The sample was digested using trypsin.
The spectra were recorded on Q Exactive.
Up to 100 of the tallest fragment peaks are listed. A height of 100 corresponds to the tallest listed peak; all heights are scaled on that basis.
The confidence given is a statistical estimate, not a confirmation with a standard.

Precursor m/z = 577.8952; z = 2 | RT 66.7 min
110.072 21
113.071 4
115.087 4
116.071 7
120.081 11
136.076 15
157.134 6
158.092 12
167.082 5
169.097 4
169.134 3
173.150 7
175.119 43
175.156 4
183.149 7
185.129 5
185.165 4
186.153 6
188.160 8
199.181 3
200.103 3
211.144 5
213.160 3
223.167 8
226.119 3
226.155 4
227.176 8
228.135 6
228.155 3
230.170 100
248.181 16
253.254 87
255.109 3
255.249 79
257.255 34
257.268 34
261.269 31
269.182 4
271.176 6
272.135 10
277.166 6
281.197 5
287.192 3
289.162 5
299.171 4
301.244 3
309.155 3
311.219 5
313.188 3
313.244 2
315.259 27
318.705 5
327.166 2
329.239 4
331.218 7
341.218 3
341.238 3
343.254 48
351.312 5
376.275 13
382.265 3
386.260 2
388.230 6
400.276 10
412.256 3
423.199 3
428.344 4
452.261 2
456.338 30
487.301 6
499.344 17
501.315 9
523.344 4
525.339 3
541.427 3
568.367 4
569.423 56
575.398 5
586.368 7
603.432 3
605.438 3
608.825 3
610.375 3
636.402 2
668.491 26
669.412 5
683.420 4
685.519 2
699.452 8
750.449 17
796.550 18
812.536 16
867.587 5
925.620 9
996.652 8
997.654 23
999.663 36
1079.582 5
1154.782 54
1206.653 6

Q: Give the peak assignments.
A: y1 +R = 175.119; y4 +QAL = 487.301; y5 +V = 586.368; y6 +L = 699.452; y7 +L = 812.536; b1 +(tmt)-L = 343.254; b2 +L = 456.338; b3 +L = 569.423; b4 +V = 668.491; b5 +Q = 796.550; b6 +A = 867.587; y1-NH3 = 158.092; y2-NH3 = 271.176; a1 = 315.259; a2 = 428.344; a3 = 541.427; prec = 1154.782; int(VQA) = 299.171; int(QAL) = 313.188; int(LVQ) = 341.218; int(LVQA) = 412.256; tag ion = 230.170

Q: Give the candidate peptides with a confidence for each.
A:
* (tmt)-LLLVQALR (confidence 0.99)

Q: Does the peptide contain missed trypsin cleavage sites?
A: None present.